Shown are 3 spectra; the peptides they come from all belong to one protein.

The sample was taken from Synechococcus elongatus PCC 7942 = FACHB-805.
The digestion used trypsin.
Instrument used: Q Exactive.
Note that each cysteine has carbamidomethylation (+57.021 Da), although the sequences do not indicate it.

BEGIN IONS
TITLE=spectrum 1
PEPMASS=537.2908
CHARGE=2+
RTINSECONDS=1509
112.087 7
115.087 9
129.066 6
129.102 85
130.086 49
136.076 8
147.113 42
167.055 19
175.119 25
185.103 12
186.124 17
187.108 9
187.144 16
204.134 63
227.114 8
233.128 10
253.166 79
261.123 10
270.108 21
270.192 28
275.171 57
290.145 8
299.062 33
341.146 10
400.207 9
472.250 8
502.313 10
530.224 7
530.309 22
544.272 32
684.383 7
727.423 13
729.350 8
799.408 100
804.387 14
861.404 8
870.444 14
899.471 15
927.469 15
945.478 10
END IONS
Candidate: IRPYPGDAGK
Est. probability: 0.99
Marked peaks:
mz,ion
147.113,y1
204.134,y2
275.171,y3
544.272,y6
804.387,y8
270.192,b2
530.309,b4
684.383,b6
799.408,b7
400.207,b7^2
870.444,b8
927.469,b9
129.102,y1-H2O
130.086,y1-NH3
186.124,y2-H2O
187.108,y2-NH3
253.166,b2-NH3
502.313,a4
899.471,a9
129.066,int. AG
233.128,int. PY-CO
261.123,int. PY
270.108,int. PGD
341.146,int. PGDA
530.224,int. PYPGD
112.087,Imm-R-NH3
136.076,Imm-Y

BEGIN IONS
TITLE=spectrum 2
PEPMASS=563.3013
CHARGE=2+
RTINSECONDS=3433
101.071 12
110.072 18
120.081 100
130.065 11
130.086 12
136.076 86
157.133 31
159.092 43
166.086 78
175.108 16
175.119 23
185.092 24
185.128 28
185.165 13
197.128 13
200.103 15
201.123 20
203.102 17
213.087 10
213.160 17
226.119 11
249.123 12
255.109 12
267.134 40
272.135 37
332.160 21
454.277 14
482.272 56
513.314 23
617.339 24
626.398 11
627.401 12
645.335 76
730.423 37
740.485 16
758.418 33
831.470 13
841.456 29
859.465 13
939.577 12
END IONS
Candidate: RDPIYLTTF
Est. probability: 0.99
Marked peaks:
mz,ion
166.086,y1
267.134,y2
272.135,b2
482.272,b4
645.335,b5
758.418,b6
859.465,b7
249.123,y2-H2O
255.109,b2-NH3
841.456,b7-H2O
454.277,a4
617.339,a5
730.423,a6
831.470,a7
175.108,int. TT-CO
185.092,int. DP-CO
203.102,int. TT
213.087,int. DP
120.081,Imm-F
136.076,Imm-Y

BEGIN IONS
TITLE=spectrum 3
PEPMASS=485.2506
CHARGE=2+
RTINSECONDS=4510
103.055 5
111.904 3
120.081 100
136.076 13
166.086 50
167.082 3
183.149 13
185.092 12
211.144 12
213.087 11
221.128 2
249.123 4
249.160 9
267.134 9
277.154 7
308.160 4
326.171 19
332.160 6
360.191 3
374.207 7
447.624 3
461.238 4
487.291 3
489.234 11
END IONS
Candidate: DPIYLTTF
Est. probability: 0.99
Marked peaks:
mz,ion
166.086,y1
267.134,y2
213.087,b2
326.171,b3
489.234,b4
249.123,y2-H2O
308.160,b3-H2O
185.092,a2
461.238,a4
183.149,int. PI-CO
211.144,int. PI
249.160,int. IY-CO
277.154,int. IY
374.207,int. PIY
487.291,int. PIYL
120.081,Imm-F
136.076,Imm-Y

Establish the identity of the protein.
3-octaprenyl-4hydroxybenzoate decarboxylase (Synpcc7942_2588, Q31K01).

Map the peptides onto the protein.
IRPYPGDAGK (144-153), RDPIYLTTF (307-315), DPIYLTTF (308-315).

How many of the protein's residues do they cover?
4% of the sequence (19 out of 506 residues).